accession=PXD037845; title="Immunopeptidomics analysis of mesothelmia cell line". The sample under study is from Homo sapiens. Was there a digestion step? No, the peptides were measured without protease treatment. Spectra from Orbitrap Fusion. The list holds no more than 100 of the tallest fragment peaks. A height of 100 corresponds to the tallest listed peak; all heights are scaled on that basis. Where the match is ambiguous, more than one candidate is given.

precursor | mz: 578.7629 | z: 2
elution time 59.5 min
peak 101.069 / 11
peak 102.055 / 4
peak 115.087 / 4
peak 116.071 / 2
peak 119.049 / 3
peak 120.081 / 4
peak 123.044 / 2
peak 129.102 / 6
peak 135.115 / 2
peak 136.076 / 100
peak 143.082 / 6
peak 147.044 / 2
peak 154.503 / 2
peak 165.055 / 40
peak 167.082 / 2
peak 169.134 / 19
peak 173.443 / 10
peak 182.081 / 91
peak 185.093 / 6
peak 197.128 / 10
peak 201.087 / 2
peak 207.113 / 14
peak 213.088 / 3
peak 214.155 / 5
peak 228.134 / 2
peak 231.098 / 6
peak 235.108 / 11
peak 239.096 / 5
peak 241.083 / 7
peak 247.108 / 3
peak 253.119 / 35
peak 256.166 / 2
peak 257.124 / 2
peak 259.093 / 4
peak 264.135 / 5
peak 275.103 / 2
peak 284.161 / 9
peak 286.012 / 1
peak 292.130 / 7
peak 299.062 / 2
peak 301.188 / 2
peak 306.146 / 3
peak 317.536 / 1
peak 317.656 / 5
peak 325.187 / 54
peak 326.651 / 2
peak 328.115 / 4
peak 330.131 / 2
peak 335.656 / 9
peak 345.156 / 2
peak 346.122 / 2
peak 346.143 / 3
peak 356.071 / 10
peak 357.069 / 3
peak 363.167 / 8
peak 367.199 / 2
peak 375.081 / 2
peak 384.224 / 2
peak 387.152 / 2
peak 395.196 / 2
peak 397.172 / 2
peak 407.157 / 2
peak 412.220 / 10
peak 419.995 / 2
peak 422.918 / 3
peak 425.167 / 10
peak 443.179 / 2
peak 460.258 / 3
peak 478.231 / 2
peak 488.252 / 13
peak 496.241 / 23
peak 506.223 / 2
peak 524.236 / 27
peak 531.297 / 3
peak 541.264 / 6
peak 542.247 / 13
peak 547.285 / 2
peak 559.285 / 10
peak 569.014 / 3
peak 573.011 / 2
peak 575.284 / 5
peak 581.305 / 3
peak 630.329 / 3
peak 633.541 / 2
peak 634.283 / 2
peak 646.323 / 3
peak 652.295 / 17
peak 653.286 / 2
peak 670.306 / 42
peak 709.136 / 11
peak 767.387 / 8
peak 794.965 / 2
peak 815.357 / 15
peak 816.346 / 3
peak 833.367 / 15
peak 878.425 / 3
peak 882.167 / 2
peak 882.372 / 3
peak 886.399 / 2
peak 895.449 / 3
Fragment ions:
  182.081 y1
  253.119 y2
  259.093 b2
  346.122 b3
  443.179 b4
  542.247 b5
  670.306 b6
  833.367 b7
  235.108 y2-18
  306.146 y3-18
  241.083 b2-18
  328.115 b3-18
  425.167 b4-18
  524.236 b5-18
  652.295 b6-18
  815.357 b7-18
  816.346 b7-17
  886.399 b8-18
  102.055 a1
  231.098 a2
  115.087 internal AA-28
  143.082 internal AA
  167.082 internal SP-18
  169.134 internal PV-28
  185.093 internal SP
  197.128 internal PV
  228.134 internal VQ
  264.135 internal QY-28
  284.161 internal SPV
  292.130 internal QY
  325.187 internal PVQ
  363.167 internal QYA
  412.220 internal SPVQ
  488.252 internal PVQY
  559.285 internal PVQYA
  630.329 internal PVQYAA
  136.076 immonium Y
Possible peptides: {"EESPVQYAAY": "99%"}
Elemental formula: C52H73N11O19
Precursor mass error: +2.4 ppm
Intensity explained: 68%
Backbone bonds with an ion: 8 of 9
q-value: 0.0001
Protein match: Saccharopine dehydrogenase-like oxidoreductase (SCCPDH, Q8NBX0)
Measured neutral mass: 1155.511 Da
Order not shown by the fragments: none